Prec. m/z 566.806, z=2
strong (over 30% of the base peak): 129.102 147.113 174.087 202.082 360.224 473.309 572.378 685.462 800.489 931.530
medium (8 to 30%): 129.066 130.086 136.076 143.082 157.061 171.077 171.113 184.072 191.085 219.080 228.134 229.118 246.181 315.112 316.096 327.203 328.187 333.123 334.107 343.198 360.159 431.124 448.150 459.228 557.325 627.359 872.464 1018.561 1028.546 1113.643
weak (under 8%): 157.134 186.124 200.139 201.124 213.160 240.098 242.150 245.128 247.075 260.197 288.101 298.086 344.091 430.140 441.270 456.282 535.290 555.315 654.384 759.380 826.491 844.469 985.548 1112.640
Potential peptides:
- NSMDLVINVK, 0.99
Formula: C48H85N13O16S
Explained intensity: 77%
Cleavages seen: 9 of 9
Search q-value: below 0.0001
Protein's organism: Sulfurospirillum multivorans
Order not fixed by the main ion series: none
Labelled peaks:
y7	800.489
y4	473.309
a2	174.087
b2	202.082
y5	572.378
y8	931.530
y3	360.224
y6	685.462
y1	147.113
y1-H2O	129.102
internal-DLV	328.187
b3	333.123
y2	246.181
internal-IN	228.134
internal-VIN	327.203
y1-NH3	130.086
b3-H2O	315.112
internal-SM-CO	191.085
b3-NH3	316.096
b4	448.150
y3-NH3	343.198
internal-SMD	334.107
b4-NH3	431.124
internal-MDL	360.159
b2-H2O	184.072
y9	1018.561
internal-DL	229.118
internal-MDLV	459.228
internal-SM	219.080
internal-DL-CO	201.124
internal-MD	247.075
internal-IN-CO	200.139
internal-LV	213.160
y4-NH3	456.282
internal-DLVI	441.270
b4-H2O	430.140

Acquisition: Species in the dataset: Sulfurospirillum multivorans and Sulfurospirillum cavolei NBRC 109482. Conditions of this sample: material: cells; extract: crude extract, short SDS gel cleanup. Proteins were cut into peptides with trypsin. The measurements used Orbitrap Fusion as the mass spectrometer and HCD for fragmentation.